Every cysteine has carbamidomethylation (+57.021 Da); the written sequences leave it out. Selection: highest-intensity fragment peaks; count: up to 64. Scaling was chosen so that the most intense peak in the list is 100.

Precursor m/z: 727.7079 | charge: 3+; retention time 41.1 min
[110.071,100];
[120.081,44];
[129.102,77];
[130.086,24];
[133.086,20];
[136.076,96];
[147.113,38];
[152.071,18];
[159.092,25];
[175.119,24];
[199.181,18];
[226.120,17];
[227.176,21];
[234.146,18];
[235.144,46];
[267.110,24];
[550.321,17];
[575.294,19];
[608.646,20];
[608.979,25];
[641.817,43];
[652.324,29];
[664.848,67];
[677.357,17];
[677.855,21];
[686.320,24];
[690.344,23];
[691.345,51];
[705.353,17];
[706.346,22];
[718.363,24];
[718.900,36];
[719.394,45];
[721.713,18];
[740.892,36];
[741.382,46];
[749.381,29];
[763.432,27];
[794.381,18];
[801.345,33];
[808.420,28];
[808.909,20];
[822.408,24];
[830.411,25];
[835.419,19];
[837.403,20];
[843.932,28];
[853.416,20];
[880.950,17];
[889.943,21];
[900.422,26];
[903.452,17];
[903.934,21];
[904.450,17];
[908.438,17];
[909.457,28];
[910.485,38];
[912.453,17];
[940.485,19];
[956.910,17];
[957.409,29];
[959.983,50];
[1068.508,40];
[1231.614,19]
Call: LLMHETQPPSHFSVSTITR (0.90)
Formula: C96H153N27O29S | Precursor mass error: -1.4 ppm | Share of listed intensity explained: 29% | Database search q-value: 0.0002
Matched peaks:
110.071 H immonium
120.081 F immonium
175.119 y1
199.181 a2
227.176 b2
652.324 y17+++
664.848 y12++
721.713 precursor-H2O+++
763.432 y7
794.381 b14-NH3++
835.419 b7-H2O
837.403 b15-H2O++
843.932 y15++
853.416 b7
903.452 y16-H2O++
903.934 y16-NH3++
910.485 y8
912.453 y16++

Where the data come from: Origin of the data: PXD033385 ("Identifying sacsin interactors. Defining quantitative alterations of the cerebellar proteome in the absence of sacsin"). Organisms in this study: Homo sapiens and Mus musculus. Protein cleavage by trypsin. Spectra were acquired by HCD fragmentation.